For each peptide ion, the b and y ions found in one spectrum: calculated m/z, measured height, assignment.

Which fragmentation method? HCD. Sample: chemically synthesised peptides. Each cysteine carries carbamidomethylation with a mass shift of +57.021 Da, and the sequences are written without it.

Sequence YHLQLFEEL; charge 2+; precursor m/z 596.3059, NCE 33
655.356 <1000> b5
132.102 <826> y1
542.272 <692> b4
301.130 <639> b2
414.214 <602> b3
802.425 <529> b6
931.467 <463> b7
1060.510 <186> b8
261.145 <73> y2
328.182 <30> b5++
401.716 <23> b6++
537.255 <14> y4
271.640 <12> b4++

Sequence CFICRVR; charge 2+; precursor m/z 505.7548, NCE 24
175.119 <1000> y1
836.391 <596> b6
308.106 <555> b2
737.322 <209> b5
421.190 <177> b3
274.187 <166> y2
703.403 <139> y5
352.205 <126> y5++
590.319 <120> y4
418.699 <92> b6++
369.165 <73> b5++
425.739 <59> y6++

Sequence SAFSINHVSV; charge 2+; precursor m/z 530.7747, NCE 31
755.405 <1000> y7
159.076 <555> b2
902.473 <521> y8
668.373 <385> y6
555.289 <372> y5
441.246 <259> y4
451.740 <224> y8++
205.118 <222> y2
306.145 <164> b3
393.177 <78> b4
118.086 <74> y1
757.363 <67> b7
856.431 <63> b8
620.304 <39> b6
304.187 <32> y3
943.463 <32> b9
334.690 <23> y6++
973.510 <18> y9
506.261 <18> b5
378.206 <14> y7++

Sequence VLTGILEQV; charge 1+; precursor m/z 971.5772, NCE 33
371.229 <1000> b4
484.313 <847> b5
213.160 <431> b2
246.145 <389> y2
597.397 <177> b6
314.207 <176> b3
726.440 <99> b7
375.187 <90> y3
488.271 <80> y4
118.086 <29> y1
854.498 <24> b8
759.425 <19> y7

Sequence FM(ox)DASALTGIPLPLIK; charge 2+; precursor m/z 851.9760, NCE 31
680.471 <1000> y6
470.334 <818> y4
951.624 <500> y9
410.138 <384> b3
1064.708 <336> y10
850.576 <335> y8
1222.777 <305> y12
1135.745 <224> y11
295.111 <223> b2
1408.841 <214> y14
481.175 <157> b4
639.244 <86> b6
260.197 <85> y2
1293.814 <84> y13
793.555 <67> y7
752.328 <60> b7
568.207 <59> b5
1023.482 <45> b10
910.398 <43> b9
147.113 <41> y1
583.418 <33> y5
853.376 <25> b8
373.281 <17> y3
1233.618 <17> b12
1120.534 <9> b11

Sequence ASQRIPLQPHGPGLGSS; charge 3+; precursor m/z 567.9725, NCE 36
894.516 <1000> b8
670.365 <734> b13++
556.320 <407> b5
593.328 <388> b11++
766.457 <333> b7
193.082 <328> y2
106.050 <322> y1
755.418 <313> b15++
443.236 <293> b4
564.817 <246> b10++
1128.627 <228> b10
726.907 <179> b14++
447.761 <156> b8++
327.190 <141> b6++
808.395 <88> y9
1185.649 <81> b11
574.283 <76> y7
496.288 <65> b9++
159.076 <61> b2
641.854 <50> b12++
383.732 <48> b7++
711.342 <46> y8
517.262 <45> y6
278.664 <41> b5++
630.341 <33> y13++
250.103 <33> y3
991.568 <32> b9
798.934 <24> b16++
653.373 <23> b6
222.122 <19> b4++
363.187 <18> y4
420.209 <12> y5
815.937 <7> y16++
287.135 <7> b3
1146.590 <5> y12

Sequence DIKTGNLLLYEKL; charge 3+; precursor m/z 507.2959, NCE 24
665.387 <1000> y5
742.409 <710> b7
552.303 <621> y4
629.325 <264> b6
855.493 <182> b8
333.197 <177> y5++
428.250 <173> b8++
371.708 <161> b7++
260.197 <126> y2
389.239 <111> y3
778.471 <110> y6
646.385 <109> y11++
132.102 <89> y1
389.739 <48> y6++
484.792 <43> b9++
229.118 <40> b2
258.145 <30> b5++
276.655 <29> y4++
968.578 <24> b9
315.166 <18> b6++